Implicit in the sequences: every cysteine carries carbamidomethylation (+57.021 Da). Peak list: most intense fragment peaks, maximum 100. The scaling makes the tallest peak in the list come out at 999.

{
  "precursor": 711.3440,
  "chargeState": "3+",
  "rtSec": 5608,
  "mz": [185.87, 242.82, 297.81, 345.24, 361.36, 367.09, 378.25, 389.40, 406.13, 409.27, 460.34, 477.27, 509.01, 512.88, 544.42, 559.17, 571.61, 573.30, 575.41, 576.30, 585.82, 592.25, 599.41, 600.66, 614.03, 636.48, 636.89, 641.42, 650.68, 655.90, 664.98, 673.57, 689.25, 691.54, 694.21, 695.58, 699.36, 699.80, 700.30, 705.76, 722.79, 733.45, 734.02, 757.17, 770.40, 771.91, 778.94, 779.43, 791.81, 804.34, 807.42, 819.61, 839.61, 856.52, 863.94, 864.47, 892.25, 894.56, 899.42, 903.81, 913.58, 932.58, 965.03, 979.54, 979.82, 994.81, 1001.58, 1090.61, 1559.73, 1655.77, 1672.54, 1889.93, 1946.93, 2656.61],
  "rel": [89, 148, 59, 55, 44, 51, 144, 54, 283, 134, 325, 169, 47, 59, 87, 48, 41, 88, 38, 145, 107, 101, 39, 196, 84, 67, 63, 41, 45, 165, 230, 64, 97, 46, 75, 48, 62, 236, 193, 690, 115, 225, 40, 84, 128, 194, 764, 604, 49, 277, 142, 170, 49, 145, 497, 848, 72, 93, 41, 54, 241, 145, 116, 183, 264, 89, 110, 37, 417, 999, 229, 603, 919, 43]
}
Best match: NAGYAVIDGHTTQACLDGLR (secure, 99%)
Modifications: only the fixed ones
Monoisotopic mass: 2131.0117 Da
Precursor error: -0.7 ppm
Protein match: Formylmethanofuran dehydrogenase subunit E domain-containing protein (dnm_057640, A0A975BQA2)
Position in protein: 78-97
Protein's organism: Desulfonema magnum
Measured neutral mass: 2131.010 Da
Termini: one end was not made by the enzyme
Interpreted peaks:
345.24 → y3
460.34 → y4
573.30 → y5
733.45 → y6
367.09 → y6²⁺
932.58 → y8
636.48 → y11²⁺
722.79 → y13²⁺
778.94 → y14²⁺
1655.77 → y15
863.94 → y16²⁺
1889.93 → y17
1946.93 → y18
673.57 → y19³⁺
406.13 → b4
477.27 → b5
576.30 → b6
689.25 → b7
600.66 → b12²⁺
700.30 → b14²⁺
1559.73 → b15
894.56 → b17²⁺
979.82 → b19²⁺
819.61 → y15-H2O²⁺
965.03 → y18-H2O²⁺
691.54 → b14-H2O²⁺
378.25 → a4
592.25 → b12-NH3²⁺ or b12-H2O²⁺
655.90 → b13-H2O²⁺ or y12-H2O²⁺
664.98 → y12²⁺ or b13²⁺
804.34 → b8 or y7
705.76 → p-H2O³⁺

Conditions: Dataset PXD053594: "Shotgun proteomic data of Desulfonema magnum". Organism(s): Desulfonema magnum str. Montpellier. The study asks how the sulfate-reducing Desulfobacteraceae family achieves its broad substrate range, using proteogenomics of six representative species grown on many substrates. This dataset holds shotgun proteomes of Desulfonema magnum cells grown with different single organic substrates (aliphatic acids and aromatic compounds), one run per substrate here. The sample: material: cells; medium: 3-phenylpropanoate; extract: whole-cell lysate, in-solution tryptic digest (shotgun). Protein cleavage by trypsin. MS used: Bruker Daltonics amaZon series. The fragment scans are low resolution (about ±0.5 m/z).